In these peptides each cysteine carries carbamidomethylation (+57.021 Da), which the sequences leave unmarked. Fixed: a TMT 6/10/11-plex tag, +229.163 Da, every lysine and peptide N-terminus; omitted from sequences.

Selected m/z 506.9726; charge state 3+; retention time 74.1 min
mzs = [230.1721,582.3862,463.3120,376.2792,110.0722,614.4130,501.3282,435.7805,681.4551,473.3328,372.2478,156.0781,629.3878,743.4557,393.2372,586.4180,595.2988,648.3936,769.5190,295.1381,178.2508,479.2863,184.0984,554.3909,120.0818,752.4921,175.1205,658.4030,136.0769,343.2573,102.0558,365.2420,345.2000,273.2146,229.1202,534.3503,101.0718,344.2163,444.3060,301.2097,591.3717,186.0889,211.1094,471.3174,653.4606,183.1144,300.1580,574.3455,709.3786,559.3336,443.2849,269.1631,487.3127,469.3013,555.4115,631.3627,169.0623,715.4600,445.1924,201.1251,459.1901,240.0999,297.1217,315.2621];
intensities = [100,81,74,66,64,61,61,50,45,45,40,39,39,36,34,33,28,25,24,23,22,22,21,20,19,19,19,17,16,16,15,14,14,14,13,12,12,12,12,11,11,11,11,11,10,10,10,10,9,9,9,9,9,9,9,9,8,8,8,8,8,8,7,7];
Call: LTGLEQGQSK (0.99)
Mods: only the fixed ones
Error: +9.3 ppm
Bonds covered: 9 of 9
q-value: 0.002
Protein: Uncharacterized protein (Dhaf_4157, B8FTS3)
Organism: Desulfitobacterium hafniense
Observed mass: 1517.896 Da
Peak assignments:
101.0718 imm. Q
102.0558 imm. E
230.1721 whole tag
300.1580 int GLE
315.2621 a1
343.2573 b1
376.2792 y1
444.3060 b2
463.3120 y2
473.3328 a3
501.3282 b3
574.3455 y3-17
586.4180 a4
591.3717 y3
614.4130 b4
631.3627 y4-17
648.3936 y4
715.4600 a5
743.4557 b5

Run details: The sample was obtained from Desulfitobacterium hafniense DCB-2. The sample: strain: DCB-2; material: cells; extract: OFF-Gel peptide fraction; fraction: 05. The digesting enzyme was trypsin. Instrument: Orbitrap Fusion Lumos, HCD.